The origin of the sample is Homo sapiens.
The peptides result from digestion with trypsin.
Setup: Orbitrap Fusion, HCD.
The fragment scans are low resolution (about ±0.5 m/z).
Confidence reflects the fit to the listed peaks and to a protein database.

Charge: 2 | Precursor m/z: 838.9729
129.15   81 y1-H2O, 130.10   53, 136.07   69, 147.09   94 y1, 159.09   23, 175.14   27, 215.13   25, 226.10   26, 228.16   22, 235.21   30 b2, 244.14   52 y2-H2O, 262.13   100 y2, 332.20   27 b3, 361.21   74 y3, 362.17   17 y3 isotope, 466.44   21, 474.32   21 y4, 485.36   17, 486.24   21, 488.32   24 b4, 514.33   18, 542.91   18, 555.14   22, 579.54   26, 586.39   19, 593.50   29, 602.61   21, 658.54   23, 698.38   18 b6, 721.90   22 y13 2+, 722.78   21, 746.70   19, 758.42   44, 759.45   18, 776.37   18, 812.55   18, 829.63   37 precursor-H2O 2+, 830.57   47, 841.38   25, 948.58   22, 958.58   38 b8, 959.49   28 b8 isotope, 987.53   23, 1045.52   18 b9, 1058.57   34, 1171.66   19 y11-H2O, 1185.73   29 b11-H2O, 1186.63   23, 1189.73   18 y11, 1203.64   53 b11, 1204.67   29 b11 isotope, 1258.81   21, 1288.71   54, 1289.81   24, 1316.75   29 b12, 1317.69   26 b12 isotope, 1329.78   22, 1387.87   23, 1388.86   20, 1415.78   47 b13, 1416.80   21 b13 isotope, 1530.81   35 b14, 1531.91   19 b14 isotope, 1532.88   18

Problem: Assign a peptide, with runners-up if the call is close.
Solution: YAPRPIFISGTIVDK
Posterior probability: 0.99